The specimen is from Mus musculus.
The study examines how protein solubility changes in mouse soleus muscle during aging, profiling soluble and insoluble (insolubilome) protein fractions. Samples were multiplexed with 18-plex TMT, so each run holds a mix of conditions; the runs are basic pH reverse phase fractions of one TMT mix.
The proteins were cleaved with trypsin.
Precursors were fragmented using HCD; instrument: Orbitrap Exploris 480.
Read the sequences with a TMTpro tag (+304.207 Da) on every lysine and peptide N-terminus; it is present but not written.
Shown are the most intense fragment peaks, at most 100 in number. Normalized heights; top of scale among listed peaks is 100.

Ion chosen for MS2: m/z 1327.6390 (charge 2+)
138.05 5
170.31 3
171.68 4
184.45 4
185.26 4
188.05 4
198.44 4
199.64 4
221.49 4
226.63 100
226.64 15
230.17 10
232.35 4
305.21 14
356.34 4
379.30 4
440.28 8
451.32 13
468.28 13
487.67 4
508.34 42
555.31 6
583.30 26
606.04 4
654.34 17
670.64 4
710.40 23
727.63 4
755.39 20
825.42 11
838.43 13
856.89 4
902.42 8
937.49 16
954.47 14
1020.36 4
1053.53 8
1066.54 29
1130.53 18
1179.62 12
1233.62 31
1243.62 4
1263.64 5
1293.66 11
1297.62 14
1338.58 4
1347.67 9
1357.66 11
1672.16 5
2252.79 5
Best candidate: YDATM(ox)VEINPM(ox)VEDSDGK
Certainty: 0.99
Mods: oxidation on M5 and oxidation on M11; Chemical formula: C100[13C]14H182N22[15N]4O41S2; Monoisotopic mass: 2653.2748 Da; Mass error: -4.3 ppm; Share of listed intensity explained: 65%; Bonds covered: 14 of 17; Protein match: Succinate--CoA ligase [ADP-forming] subunit beta, mitochondrial (Sucla2, Q9Z2I9); Location: 250-267; Neutral mass: 2653.263 Da
Peak labels: intact tag 305.21, a1 440.28, y1 451.32, b1 468.28, y2 508.34, a2 555.31, b2 583.30, b3 654.34, y4 710.40, b4 755.39, y5 825.42, b5-CH4SO 838.43, b5 902.42, b6-CH4SO 937.49, y6 954.47, y7 1053.53, b7-CH4SO 1066.54, b7 1130.53, b8-CH4SO 1179.62, y9-CH4SO 1233.62, b8 1243.62, b9-CH4SO 1293.66, y9 1297.62, y10-CH4SO 1347.67, b9 1357.66